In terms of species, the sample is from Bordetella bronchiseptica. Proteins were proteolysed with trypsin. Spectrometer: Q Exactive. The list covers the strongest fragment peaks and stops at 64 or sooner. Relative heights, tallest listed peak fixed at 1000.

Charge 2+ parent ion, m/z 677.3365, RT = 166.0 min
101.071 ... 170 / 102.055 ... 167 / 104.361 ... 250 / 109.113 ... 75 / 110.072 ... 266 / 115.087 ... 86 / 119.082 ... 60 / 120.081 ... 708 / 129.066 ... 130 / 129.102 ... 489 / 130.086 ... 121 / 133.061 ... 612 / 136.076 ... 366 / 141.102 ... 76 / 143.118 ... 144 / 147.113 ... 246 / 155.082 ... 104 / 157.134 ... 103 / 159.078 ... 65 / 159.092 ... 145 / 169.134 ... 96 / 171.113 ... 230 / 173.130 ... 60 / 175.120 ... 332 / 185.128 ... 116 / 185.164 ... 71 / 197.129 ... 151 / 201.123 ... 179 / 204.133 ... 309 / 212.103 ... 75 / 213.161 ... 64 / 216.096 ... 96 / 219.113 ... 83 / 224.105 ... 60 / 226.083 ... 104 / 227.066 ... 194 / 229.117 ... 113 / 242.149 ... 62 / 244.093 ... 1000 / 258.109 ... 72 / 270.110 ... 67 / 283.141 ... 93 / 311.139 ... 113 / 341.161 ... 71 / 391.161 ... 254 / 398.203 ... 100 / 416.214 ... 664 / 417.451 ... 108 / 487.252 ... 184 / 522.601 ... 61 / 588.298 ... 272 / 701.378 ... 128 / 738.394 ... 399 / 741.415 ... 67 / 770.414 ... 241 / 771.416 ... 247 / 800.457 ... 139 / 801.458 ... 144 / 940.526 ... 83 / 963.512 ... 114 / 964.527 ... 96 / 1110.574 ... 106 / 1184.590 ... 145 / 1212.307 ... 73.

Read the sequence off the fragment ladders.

The precursor at m/z 677.3365, charge 2+, has a neutral mass of 1352.658 Da.

y-ion ladder, read starting at the C-terminus, from H2O plus a proton (19.018):
y1 147.113: +128.095 = K
y2 204.133: +57.020 = G
y4 416.214: +212.081 = a gap that fits D + P (order open)
y5 487.252: +71.038 = A
y6 588.298: +101.046 = T
y7 701.378: +113.080 = L/I
y8 800.457: +99.079 = V
y9 963.512: +163.055 = Y
y10 1110.574: +147.062 = F
Taking the last y ion from MH+ leaves 243.09 = a gap that fits D + Q, or E + N, or G + W (order open)

We read the b series from the N-terminus, starting from a proton (1.007):
b2 244.093: +243.086 = a gap that fits D + Q, or E + N, or G + W (order open)
b3 391.161: +147.068 = F

From these steps alone: [243.086]FYVLTA[212.081]GK. Mass does not tell L from I, so L stands for either.

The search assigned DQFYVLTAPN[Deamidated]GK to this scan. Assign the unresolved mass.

243.086 = DQ (calculated 243.086)
212.081 = PN[Deamidated] (calculated 212.080)
The whole peptide comes to 1352.661 Da, against 1352.658 measured.

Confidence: 98%
What each peak is: 147.113: y(1), 204.133: y(2), 416.214: y(4), 487.252: y(5), 588.298: y(6), 701.378: y(7), 800.457: y(8), 963.512: y(9), 1110.574: y(10), 244.093: b(2), 391.161: b(3), 129.102: y(1)-H2O, 130.086: y(1)-NH3, 398.203: y(4)-H2O, 226.083: b(2)-H2O, 227.066: b(2)-NH3, 216.096: a(2), 185.164: int. VL-CO, 213.161: int. VL, 270.110: int. PN[Deamidated]G, 283.141: int. FY-CO, 311.139: int. FY, 101.071: Q immonium, 120.081: F immonium, 136.076: Y immonium, 801.458: y(8) iso1